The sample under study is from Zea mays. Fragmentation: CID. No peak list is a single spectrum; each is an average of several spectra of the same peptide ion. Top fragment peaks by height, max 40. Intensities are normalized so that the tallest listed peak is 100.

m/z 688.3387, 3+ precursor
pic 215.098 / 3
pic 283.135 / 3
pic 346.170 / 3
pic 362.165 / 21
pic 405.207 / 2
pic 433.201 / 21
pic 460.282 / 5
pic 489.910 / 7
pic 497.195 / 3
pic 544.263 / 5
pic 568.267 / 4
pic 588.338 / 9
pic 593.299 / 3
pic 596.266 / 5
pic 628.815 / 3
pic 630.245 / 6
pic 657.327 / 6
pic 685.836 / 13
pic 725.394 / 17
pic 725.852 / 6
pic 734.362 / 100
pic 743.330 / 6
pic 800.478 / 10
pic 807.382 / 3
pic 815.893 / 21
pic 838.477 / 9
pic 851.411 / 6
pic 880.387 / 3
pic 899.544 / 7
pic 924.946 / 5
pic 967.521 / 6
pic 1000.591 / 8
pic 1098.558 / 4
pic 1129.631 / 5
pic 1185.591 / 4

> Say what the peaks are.
460.282 is y4, 588.338 is y5 +Q, 725.394 is y6 +H, 838.477 is y7 +I, 967.521 is y8 +E, 1098.558 is y9 +M, 1185.591 is y10 +S, 593.299 is y10++, 628.815 is y11++ +A, 657.327 is y12++ +G, 685.836 is y13++ +G, 734.362 is y14++ +P, 815.893 is y15++ +Y, 851.411 is y16++ +A, 924.946 is y17++ +F, 215.098 is b2 +DV, 362.165 is b3 +F, 433.201 is b4 +A, 596.266 is b5 +Y, 725.852 is y14-NH3++, 405.207 is a4, 568.267 is a5, 283.135 is internal PGGA

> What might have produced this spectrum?
DVFAYPGGASMEIHQALTR
How sure: 0.99

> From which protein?
Acetolactate synthase 1, chloroplastic (ALS1, Q41768), residues 82 to 100 (not unique: other genes encoding it, 1).

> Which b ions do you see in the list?
b2, b3, b4 and b5.

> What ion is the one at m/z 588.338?
The ion y5 gives the peak at m/z 588.338; it corresponds to the last 5 residues (QALTR), charge 1+.